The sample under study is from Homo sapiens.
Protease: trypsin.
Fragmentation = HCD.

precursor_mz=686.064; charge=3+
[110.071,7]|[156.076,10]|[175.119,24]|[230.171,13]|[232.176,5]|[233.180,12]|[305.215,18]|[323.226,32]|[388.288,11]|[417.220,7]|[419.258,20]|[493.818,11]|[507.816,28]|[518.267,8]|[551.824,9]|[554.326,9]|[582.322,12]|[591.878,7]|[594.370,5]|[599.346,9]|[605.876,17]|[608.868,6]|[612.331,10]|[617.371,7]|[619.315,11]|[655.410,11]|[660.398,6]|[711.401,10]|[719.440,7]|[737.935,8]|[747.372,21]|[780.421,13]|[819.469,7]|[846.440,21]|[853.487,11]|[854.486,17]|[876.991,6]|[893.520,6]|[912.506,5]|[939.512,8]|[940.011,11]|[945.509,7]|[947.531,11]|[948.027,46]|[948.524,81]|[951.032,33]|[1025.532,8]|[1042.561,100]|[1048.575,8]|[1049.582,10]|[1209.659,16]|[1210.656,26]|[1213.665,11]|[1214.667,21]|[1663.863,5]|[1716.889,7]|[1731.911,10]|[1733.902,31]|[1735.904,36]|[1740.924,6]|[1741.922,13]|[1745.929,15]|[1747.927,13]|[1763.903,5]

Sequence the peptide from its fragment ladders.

The precursor's neutral mass is 2055.170 Da, given m/z 686.064 and charge 3+.

y series from the C-terminal end, starting value H2O + H+ (19.018):
y1 175.119: +156.101 = R
y? 417.220: +242.101 = perhaps N + Q (order unknown)
y? 518.267: +101.047 = T
y? 619.315: +101.048 = T
y? 747.372: +128.057 = Q
y? 846.440: +99.068 = V
y? 945.509: +99.069 = V
y? 1042.561: +97.052 = P
From the last y ion to the intact peptide (MH+): 1013.62 = an open gap

Reading from the N-terminal end, the b series starts at a proton (1.007):
b1 419.258: +418.251 = N with the terminal +304.21
b2 582.322: +163.064 = Y

Given the precursor mass, the b ion at 582.322 and the y ion at 1042.561 break bonds that are 432.30 apart: K(+304.21)

Partial sequence: [TMTpro]-NYK[TMTpro]PVVQTT{242.101}R.

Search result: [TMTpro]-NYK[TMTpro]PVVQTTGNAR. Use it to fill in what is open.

242.101 = GNA (calculated 242.102)
The peptide's calculated mass is 2055.172 Da.

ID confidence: 99%
Peak identities:
175.119,y(1)
305.215,whole tag
417.220,y(4)
419.258,b(1)
507.816,b(3)++
518.267,y(5)
554.326,a(2)
582.322,b(2)
605.876,b(5)++
619.315,y(6)
655.410,b(6)++
719.440,b(7)++
737.935,y(11)++
747.372,y(7)
819.469,y(12)++
846.440,y(8)
945.509,y(9)
1025.532,y(10)-NH3
1042.561,y(10)